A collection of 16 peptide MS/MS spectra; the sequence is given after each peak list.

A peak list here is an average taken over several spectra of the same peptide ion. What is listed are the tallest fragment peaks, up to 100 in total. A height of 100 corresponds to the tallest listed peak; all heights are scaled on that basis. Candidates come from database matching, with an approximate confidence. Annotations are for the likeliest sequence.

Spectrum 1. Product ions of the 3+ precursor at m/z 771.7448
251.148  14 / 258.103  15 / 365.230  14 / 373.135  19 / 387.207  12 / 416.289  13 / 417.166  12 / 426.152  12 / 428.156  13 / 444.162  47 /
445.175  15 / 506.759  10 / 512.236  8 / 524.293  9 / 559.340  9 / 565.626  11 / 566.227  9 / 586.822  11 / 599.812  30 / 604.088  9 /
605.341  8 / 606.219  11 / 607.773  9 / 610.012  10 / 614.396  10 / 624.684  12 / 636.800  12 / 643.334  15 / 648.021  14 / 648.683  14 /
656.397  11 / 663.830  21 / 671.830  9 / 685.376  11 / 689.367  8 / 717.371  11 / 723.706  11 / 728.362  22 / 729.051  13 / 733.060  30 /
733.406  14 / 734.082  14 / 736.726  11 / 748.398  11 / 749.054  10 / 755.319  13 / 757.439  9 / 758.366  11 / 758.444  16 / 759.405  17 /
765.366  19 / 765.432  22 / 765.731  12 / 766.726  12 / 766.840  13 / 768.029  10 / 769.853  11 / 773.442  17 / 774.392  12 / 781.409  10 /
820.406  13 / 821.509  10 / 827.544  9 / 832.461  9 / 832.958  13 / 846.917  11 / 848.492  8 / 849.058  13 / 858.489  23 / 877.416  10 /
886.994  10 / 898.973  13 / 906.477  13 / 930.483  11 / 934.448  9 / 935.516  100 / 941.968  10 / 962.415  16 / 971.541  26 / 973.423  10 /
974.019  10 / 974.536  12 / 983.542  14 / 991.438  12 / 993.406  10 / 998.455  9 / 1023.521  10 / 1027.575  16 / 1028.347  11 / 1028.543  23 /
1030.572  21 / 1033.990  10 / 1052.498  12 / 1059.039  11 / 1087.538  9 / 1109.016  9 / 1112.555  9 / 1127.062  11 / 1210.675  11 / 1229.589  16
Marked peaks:
- b3, 258.103
- b4, 373.135
- b5-H2O, 426.152
- b5, 444.162
- y5, 559.340
- y11^2, 605.341
- y6, 656.397
- b13^2, 671.830
- b14^2, 728.362
- y20^3, 729.051
- b8, 755.319
- y7, 757.439
- parent-H2O^3, 765.731
- b15-H2O^2, 769.853
- b16-H2O^2, 820.406
- y8, 858.489
- y16^2, 886.994
- y17^2, 935.516
- y9, 971.541
- b10-H2O, 973.423
- b10, 991.438
- y19^2, 1028.543
- y21-H2O^2, 1112.555
Assignment: AGEDAPDVVHLTHLTTPASLLR (99%)

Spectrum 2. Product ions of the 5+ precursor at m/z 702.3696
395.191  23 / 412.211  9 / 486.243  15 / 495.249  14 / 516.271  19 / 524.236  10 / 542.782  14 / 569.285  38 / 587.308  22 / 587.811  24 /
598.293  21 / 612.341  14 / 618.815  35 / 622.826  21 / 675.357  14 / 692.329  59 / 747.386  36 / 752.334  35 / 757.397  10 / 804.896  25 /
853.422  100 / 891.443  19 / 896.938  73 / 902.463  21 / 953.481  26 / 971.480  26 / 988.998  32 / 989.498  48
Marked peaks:
- b8^2, 395.191
- b10-H2O^2, 486.243
- b10^2, 495.249
- b11-H2O^2, 542.782
- y16^3, 569.285
- b12^2, 587.308
- b12^2+i, 587.811
- y17^3, 598.293
- y5, 612.341
- y11^2, 618.815
- b13^2, 622.826
- y12^2, 675.357
- b7, 692.329
- y14^2, 747.386
- b16-H2O^2, 757.397
- y15^2, 804.896
- y16^2, 853.422
- y17^2, 896.938
- b9, 902.463
- y18^2, 953.481
- b10-H2O, 971.480
- y19^2, 988.998
- b10, 989.498
Assignment: APHSLDAPLSLAASSLAISPDGSISAELSHPSRPR (90%)

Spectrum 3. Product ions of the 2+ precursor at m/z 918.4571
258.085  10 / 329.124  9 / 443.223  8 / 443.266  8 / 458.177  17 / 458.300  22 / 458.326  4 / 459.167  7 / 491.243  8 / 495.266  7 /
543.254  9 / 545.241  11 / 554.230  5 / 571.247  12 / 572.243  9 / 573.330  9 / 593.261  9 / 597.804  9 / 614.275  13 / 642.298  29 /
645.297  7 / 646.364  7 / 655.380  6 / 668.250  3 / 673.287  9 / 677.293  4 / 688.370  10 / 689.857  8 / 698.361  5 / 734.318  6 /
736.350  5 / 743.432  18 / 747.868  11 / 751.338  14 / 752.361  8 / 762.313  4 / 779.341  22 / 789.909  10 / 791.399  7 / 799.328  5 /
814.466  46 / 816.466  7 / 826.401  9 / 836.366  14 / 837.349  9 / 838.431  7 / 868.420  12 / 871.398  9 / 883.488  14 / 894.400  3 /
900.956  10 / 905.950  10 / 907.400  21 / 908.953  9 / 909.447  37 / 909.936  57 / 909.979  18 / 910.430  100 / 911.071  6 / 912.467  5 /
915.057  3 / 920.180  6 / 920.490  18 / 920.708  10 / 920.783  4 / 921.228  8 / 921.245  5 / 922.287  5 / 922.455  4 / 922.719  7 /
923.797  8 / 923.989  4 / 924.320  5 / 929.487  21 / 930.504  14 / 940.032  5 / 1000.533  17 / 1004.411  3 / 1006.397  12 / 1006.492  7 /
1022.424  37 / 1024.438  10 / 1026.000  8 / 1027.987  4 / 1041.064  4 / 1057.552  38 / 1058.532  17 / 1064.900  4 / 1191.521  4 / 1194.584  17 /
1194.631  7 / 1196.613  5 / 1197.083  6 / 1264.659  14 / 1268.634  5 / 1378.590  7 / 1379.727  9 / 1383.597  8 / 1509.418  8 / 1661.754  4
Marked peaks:
- b2, 258.085
- b3, 329.124
- y4, 458.300
- a5, 543.254
- b5, 571.247
- b5+i, 572.243
- y5, 573.330
- y12^2, 597.804
- y14^2, 689.857
- y7, 743.432
- a7, 751.338
- b7, 779.341
- y16^2, 789.909
- y8, 814.466
- b8, 836.366
- y17^2, 838.431
- b9, 907.400
- parent-H2O^2, 909.447
- parent-NH3^2, 909.936
- parent-NH3^2+i, 910.430
- y9-NH3, 912.467
- y9, 929.487
- y9+i, 930.504
- y10, 1000.533
- b10-H2O, 1004.411
- b10, 1022.424
- y11, 1057.552
- y12, 1194.631
- b14, 1378.590
- b17, 1661.754
Assignment: C(cam)PAELAHGAN(deam)AGLDIAVR (99%)

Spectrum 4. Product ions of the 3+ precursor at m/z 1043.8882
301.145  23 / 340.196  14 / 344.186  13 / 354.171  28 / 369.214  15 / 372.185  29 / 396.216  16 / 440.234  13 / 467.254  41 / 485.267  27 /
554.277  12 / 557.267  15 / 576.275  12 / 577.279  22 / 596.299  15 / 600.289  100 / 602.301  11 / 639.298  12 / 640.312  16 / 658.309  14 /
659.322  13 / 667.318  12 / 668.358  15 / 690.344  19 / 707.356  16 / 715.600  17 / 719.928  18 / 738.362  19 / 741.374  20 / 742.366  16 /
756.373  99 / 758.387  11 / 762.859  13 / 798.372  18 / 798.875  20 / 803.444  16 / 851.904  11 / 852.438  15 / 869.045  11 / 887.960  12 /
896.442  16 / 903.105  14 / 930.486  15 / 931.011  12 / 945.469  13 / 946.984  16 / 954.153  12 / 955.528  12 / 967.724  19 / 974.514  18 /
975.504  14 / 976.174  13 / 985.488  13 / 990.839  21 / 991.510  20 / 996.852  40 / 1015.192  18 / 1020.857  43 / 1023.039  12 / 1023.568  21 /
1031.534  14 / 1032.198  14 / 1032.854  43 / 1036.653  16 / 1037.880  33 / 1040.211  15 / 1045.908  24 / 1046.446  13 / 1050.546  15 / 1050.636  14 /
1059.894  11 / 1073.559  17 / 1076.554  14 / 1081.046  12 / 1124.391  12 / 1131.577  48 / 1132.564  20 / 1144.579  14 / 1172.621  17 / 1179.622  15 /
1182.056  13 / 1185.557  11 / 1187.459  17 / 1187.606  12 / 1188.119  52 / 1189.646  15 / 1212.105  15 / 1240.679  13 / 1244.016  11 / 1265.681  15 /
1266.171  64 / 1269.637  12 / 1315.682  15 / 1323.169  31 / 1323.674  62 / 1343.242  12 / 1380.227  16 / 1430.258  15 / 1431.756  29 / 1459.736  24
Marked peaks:
- internal AAGT, 301.145
- a5, 344.186
- b5-H2O, 354.171
- b5, 372.185
- b6-H2O, 467.254
- b6, 485.267
- y5, 576.275
- b7, 600.289
- b8-H2O, 639.298
- y13^2, 719.928
- b9-H2O, 738.362
- b9, 756.373
- b20^2, 945.469
- y19^2, 1023.039
- parent-H2O^3, 1037.880
- b22^2, 1050.546
- y20^2, 1073.559
- y22^2, 1187.606
- b25-H2O^2, 1212.105
- y11, 1240.679
- y24^2, 1265.681
- y25^2, 1323.169
- y25^2+i, 1323.674
- y27^2, 1430.258
Assignment: AAAGTLDGVIDTVSADHPVVPLLDLLKPM(ox)GQ (90%)

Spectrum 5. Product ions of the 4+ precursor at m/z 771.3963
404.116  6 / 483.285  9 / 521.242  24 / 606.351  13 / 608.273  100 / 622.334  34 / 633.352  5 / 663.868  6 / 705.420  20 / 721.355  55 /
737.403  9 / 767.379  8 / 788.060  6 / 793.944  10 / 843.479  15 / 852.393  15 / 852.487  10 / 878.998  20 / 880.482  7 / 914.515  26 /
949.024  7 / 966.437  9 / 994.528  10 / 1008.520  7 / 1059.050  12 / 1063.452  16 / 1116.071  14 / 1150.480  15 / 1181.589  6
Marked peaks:
- internal C(cam)EN, 404.116
- b5, 483.285
- y5, 521.242
- y6, 608.273
- b13^2, 663.868
- y7, 721.355
- b14^2, 737.403
- b22^3, 788.060
- b15^2, 793.944
- b16^2, 843.479
- y8, 852.393
- b17^2, 878.998
- b18^2, 914.515
- y9, 966.437
- b19^2, 994.528
- b20^2, 1059.050
- b21^2, 1116.071
- b22^2, 1181.589
Assignment: ALGQIKPPGVEVHFIVAAC(cam)ENMISGTGMR (90%)

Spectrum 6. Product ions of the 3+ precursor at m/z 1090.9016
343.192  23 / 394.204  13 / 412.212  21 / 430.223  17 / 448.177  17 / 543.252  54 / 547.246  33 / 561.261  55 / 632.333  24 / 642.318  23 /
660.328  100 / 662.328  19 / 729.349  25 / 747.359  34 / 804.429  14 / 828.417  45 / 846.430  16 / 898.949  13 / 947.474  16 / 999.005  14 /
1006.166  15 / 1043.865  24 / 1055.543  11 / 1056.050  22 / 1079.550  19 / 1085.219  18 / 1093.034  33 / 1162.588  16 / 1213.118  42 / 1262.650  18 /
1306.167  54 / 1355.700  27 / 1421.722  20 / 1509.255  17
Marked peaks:
- b4, 343.192
- y6-NH3^2, 394.204
- b5-H2O, 412.212
- b5, 430.223
- b6-H2O, 543.252
- b6, 561.261
- a7, 632.333
- b7-H2O, 642.318
- b7, 660.328
- b8-H2O, 729.349
- b8, 747.359
- y6, 804.429
- b9-H2O, 828.417
- b9, 846.430
- y15^2, 898.949
- b10, 947.474
- y17^2, 999.005
- y18^2, 1055.543
- y18^2+i, 1056.050
- parent-NH3^3, 1085.219
- y20^2, 1162.588
- y21^2, 1213.118
- y22^2, 1262.650
- y23^2, 1306.167
- y24^2, 1355.700
Assignment: AAISSMVSVTDVLTVMSHPLNAELPLYHFK (90%)

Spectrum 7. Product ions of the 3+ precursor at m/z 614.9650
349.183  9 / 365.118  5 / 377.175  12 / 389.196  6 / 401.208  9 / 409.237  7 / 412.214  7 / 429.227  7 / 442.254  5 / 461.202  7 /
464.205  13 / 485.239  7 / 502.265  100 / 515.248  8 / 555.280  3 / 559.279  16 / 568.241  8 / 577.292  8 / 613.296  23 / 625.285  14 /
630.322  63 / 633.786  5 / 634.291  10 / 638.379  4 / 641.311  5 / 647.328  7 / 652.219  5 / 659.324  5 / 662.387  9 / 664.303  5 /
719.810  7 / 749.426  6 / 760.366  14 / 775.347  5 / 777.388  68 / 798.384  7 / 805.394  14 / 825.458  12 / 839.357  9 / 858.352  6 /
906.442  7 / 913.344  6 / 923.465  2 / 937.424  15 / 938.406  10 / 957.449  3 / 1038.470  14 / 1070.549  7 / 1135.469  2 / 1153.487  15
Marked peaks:
- a4, 349.183
- b4, 377.175
- y7^2, 389.196
- internal SILD, 429.227
- internal FQGQ, 461.202
- b5, 464.205
- y5-NH3, 485.239
- y5, 502.265
- b6-H2O, 559.279
- y10-H2O^2, 568.241
- b6, 577.292
- y6-NH3, 613.296
- y11-NH3^2, 625.285
- y6, 630.322
- y11^2, 633.786
- y7-NH3, 760.366
- y7, 777.388
- y14-H2O^2, 798.384
- b8, 805.394
- b9, 906.442
- y8, 937.424
- y9, 1038.470
- y10-H2O, 1135.469
- y10, 1153.487
Assignment: ASAFSILDTC(cam)FQGQAAR (99%)

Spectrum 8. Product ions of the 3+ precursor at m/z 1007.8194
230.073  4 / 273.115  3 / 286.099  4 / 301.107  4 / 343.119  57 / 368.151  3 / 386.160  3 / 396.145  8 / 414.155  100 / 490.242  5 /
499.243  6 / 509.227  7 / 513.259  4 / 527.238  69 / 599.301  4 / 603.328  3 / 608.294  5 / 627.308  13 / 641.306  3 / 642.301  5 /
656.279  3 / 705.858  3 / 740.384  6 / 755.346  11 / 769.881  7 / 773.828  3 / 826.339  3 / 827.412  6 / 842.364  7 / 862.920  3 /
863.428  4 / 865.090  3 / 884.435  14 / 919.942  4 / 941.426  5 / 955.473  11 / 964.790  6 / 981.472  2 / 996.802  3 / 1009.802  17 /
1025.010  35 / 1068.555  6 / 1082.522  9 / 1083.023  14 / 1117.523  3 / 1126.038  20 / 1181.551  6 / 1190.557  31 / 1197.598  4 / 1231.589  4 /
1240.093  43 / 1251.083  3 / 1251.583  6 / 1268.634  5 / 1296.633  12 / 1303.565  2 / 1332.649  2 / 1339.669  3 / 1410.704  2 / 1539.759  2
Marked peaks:
- internal GN(deam)G, 230.073
- b3, 286.099
- internal GN(deam)GA, 301.107
- b4, 343.119
- a5, 386.160
- b5-H2O, 396.145
- b5, 414.155
- y4, 490.242
- a6, 499.243
- b6-H2O, 509.227
- b6, 527.238
- y11^2, 599.301
- y5, 603.328
- b7-H2O, 608.294
- y14^2, 705.858
- y6, 740.384
- b8, 755.346
- y16^2, 769.881
- y7, 827.412
- y8, 884.435
- y9, 955.473
- y10, 1068.555
- y11, 1197.598
- y12, 1268.634
- y13, 1339.669
- y14, 1410.704
Assignment: (ac)-AGN(deam)GAIVESDPLNW(ox)GAAAAELAGSHLDEVK (95%)
Taxon: Zea mays

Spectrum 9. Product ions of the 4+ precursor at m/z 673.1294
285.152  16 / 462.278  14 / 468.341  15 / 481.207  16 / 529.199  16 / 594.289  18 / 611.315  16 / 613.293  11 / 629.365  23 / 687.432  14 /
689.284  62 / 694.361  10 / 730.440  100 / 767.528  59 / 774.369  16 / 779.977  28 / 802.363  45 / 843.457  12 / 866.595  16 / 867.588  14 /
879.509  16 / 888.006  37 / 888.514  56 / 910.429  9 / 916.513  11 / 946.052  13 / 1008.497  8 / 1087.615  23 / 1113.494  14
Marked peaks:
- b4, 285.152
- b8, 689.284
- y14^2, 730.440
- y7, 767.528
- a9, 774.369
- y15^2, 779.977
- b9, 802.363
- y8, 866.595
- y8+i, 867.588
- y17^2, 888.006
- y17^2+i, 888.514
Assignment: AAAATMDGIIDTVSAGHQIVPLLALLK (90%)

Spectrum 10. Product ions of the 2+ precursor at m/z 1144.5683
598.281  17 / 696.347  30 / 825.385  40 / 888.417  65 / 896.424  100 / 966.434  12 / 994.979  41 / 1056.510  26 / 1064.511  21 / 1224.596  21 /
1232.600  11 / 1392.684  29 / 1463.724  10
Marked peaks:
- b7, 696.347
- b8, 825.385
- y8, 888.417
- b9, 896.424
- y20^2, 994.979
- y10, 1056.510
- b11, 1064.511
- y12, 1224.596
- b13, 1232.600
- y14, 1392.684
- y15, 1463.724
Assignment: DALPAEVEAPAPAPAPPESTTEK (90%)

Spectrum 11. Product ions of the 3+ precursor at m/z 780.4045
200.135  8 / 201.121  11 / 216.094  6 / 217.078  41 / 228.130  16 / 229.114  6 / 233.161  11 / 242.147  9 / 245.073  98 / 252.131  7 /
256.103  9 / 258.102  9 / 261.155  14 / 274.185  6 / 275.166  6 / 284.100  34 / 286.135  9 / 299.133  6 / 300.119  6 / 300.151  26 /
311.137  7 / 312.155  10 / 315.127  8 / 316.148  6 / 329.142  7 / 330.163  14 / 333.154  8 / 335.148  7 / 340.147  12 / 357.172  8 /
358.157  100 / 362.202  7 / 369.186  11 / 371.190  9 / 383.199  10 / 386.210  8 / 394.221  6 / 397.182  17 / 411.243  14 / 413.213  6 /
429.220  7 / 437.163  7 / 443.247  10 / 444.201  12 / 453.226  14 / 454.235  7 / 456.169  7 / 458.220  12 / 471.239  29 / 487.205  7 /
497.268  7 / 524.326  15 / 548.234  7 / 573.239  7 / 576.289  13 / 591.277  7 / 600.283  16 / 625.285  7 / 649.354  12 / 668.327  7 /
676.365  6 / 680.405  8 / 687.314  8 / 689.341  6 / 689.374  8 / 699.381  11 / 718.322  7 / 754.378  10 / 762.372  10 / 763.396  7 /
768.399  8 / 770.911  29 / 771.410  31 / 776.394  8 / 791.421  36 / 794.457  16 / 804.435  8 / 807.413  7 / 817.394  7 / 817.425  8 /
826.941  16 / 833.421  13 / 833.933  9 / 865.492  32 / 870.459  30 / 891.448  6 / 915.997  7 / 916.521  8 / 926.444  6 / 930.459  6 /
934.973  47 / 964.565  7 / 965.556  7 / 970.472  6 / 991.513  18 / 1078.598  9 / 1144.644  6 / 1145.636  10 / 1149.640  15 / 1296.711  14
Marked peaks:
- internal EV-CO, 201.121
- internal SAG, 216.094
- a2, 217.078
- internal EV, 229.114
- b2, 245.073
- internal AGE, 258.102
- y2, 274.185
- internal GEV, 286.135
- a3, 330.163
- internal FAN, 333.154
- b3-H2O, 340.147
- internal AGEV, 357.172
- b3, 358.157
- y3-NH3, 394.221
- y3, 411.243
- a4, 443.247
- b4-H2O, 453.226
- b4-H2O+i, 454.235
- b4, 471.239
- y4, 524.326
- b5, 600.283
- b6, 687.314
- y15^2, 791.421
- y7, 794.457
- y16^2, 826.941
- y8, 865.492
- y17^2, 870.459
- y18^2, 934.973
- y9, 964.565
- y9+i, 965.556
- y19^2, 991.513
- y10, 1078.598
- y11, 1149.640
- y12, 1296.711
Assignment: DELLESAGEVFANVANGVLHVR (99%)

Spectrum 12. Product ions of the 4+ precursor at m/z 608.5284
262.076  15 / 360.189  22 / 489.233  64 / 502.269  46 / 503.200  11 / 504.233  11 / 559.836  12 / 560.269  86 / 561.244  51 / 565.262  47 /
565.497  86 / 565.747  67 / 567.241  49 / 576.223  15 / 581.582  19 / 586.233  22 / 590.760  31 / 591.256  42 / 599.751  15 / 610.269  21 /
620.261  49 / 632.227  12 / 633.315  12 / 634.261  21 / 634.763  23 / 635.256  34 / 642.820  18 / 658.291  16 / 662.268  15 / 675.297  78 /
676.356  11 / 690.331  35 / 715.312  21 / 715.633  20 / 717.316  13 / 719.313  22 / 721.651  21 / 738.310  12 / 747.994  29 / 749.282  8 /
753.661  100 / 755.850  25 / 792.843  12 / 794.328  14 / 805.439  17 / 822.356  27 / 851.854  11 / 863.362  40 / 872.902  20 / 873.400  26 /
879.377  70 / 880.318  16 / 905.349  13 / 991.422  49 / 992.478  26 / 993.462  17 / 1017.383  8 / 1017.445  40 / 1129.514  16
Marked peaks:
- y3, 360.189
- y4, 489.233
- internal SFMH, 503.200
- y13^3, 504.233
- y5, 560.269
- y10^2, 565.262
- y19^4, 565.497
- y19^4+i, 565.747
- b10-H2O^2, 586.233
- y20^4, 590.760
- y6, 675.297
- y12^2, 690.331
- internal PQC(cam)ESF, 749.282
- y19^3, 753.661
- y13^2, 755.850
- y7, 822.356
- y15^2, 872.902
- y15^2+i, 873.400
- y8, 879.377
- y9, 992.478
- y17^2, 1017.445
- y10, 1129.514
Assignment: ATPQC(cam)ESFMHLHLGFDAENAR (99%)

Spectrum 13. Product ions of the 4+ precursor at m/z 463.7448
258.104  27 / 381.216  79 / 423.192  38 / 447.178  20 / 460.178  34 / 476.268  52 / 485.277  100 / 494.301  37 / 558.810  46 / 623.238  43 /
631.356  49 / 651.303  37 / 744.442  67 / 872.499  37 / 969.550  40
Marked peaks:
- b3, 258.104
- y3, 381.216
- b5, 460.178
- y8^2, 485.277
- y4, 494.301
- y9^2, 558.810
- b6, 623.238
- y5, 631.356
- y6, 744.442
- y7, 872.499
- y8, 969.550
Assignment: AEGAMYLFPQIHLPHK (99%)

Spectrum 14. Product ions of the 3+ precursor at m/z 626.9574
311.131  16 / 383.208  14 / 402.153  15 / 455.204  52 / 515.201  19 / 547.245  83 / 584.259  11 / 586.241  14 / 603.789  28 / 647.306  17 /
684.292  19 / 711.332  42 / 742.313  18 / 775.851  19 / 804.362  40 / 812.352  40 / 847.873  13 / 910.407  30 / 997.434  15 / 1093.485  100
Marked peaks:
- b4-H2O, 311.131
- y3, 383.208
- y9^2, 455.204
- b6, 515.201
- y11^2, 547.245
- b7, 586.241
- y12^2, 603.789
- y13^2, 647.306
- y6, 684.292
- y15^2, 711.332
- y16^2, 775.851
- y17^2, 804.362
- y8, 812.352
- y18^2, 847.873
- y11, 1093.485
Assignment: (ac)-AASGEGASLPSPAGGEDAHR (99%)

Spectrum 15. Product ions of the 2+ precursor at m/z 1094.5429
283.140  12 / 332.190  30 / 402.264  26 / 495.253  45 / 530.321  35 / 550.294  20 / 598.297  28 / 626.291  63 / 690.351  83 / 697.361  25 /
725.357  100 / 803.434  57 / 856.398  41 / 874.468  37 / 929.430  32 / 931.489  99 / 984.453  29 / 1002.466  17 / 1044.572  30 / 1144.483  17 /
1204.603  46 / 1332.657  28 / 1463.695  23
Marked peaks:
- b3, 332.190
- y4, 402.264
- b4, 495.253
- y6, 530.321
- a5, 598.297
- b5, 626.291
- y7, 690.351
- a6, 697.361
- b6, 725.357
- y8, 803.434
- b7, 856.398
- y9, 874.468
- y10, 931.489
- b8, 984.453
- y18^2, 1002.466
- y11, 1044.572
- b9, 1144.483
- y12, 1204.603
- y13, 1332.657
- y14, 1463.695
Assignment: ALFYMVMQC(cam)LGAIC(cam)GAGVVK (99%)
Taxon: Zea mays

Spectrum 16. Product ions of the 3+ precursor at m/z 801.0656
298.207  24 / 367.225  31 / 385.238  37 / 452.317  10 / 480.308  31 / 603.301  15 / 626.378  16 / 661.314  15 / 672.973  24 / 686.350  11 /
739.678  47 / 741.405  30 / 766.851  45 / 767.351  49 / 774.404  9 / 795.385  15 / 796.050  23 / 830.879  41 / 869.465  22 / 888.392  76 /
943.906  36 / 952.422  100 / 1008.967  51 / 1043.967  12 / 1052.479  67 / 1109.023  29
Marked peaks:
- b3, 298.207
- b4-H2O, 367.225
- b4, 385.238
- b5-H2O, 480.308
- y9^2, 603.301
- b6, 626.378
- y19^3, 739.678
- b7, 741.405
- y12^2, 766.851
- y12^2+i, 767.351
- y6, 774.404
- parent-NH3^3, 795.385
- y14^2, 830.879
- b9, 869.465
- y15^2, 888.392
- y16-NH3^2, 943.906
- y16^2, 952.422
- y17^2, 1008.967
- y18-NH3^2, 1043.967
- y18^2, 1052.479
- y19^2, 1109.023
Assignment: ALLSLQDGAPDN(deam)FHFVENWVK (85%)

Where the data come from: The sample was prepared from Zea mays. The peptide ions were fragmented by CID.